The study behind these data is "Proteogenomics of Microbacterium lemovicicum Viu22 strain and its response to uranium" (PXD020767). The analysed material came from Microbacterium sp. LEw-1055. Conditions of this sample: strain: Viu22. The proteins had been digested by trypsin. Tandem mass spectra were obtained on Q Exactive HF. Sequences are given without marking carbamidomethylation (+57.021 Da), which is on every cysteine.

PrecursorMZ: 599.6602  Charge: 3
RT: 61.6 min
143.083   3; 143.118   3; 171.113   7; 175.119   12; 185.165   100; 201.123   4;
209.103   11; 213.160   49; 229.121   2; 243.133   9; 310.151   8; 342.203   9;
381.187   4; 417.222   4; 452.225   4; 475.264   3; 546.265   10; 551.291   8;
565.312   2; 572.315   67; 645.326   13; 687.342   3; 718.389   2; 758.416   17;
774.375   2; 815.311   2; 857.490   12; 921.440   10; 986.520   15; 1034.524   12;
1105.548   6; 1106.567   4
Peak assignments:
mz,ion
175.119,y1+ +R
475.264,y4+ +ATQ
572.315,y5+ +P
687.342,y6+ +D
774.375,y7+ +S
921.440,y8+ +F
1034.524,y9+ +I
213.160,b2+ +VI
185.165,a2+
143.083,internal-AA
143.118,internal-VA-CO
171.113,internal-VA
209.103,internal-HA
310.151,internal-ATH
381.187,internal-AATH
Proposed sequence: VIVAATHAIFSDPATQR 99%
Modifications: none
Cleavages seen: 8 of 16
Likely interfering peptide: VLEVLVEQNR/2 at m/z 599.84, with b3+ 342.203, y3+ 417.222, y4+ 546.265, y5+ 645.326, y6+ 758.416, y8+ 986.520